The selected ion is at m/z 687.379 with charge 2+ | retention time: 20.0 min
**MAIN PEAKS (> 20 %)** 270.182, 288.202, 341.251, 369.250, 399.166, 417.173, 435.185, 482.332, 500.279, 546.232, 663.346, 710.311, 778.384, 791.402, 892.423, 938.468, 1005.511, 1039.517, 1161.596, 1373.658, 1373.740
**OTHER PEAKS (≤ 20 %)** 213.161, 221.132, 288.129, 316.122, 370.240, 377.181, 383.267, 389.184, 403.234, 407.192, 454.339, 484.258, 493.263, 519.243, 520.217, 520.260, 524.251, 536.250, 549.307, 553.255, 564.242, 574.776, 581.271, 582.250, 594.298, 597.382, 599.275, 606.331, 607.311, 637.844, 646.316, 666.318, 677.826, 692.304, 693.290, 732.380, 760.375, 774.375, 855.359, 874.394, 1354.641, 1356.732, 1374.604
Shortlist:
  VLGVINN[Deamidated]GGGGIFR (prob. 99%)
Calculated mass: 1372.7463 Da | Explained intensity: 43% | Backbone bonds with an ion: 9 of 13 | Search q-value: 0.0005 | From protein: 2-succinyl-5-enolpyruvyl-6-hydroxy-3-cyclohexene-1-carboxylate synthase (menD, B2UPN5) | Residues whose order the peaks leave open: G10-R14
Ions assigned: 213.161 b2, 270.182 b3, 341.251 a4, 369.250 b4, 454.339 a5, 482.332 b5, 549.307 y5, 606.331 y6, 637.844 y13++, 663.346 y7, 778.384 y8, 892.423 y9, 1005.511 y10, 1161.596 y12, 1373.740 parent

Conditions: The origin of the sample is Akkermansia muciniphila ATCC BAA-835. Experimental condition: strain: ATCC BAA-835; treatment: monoculture; medium: BHI base medium; material: cell pellet; time: 24 h. The sample was digested using trypsin. Spectra were acquired on timsTOF Pro.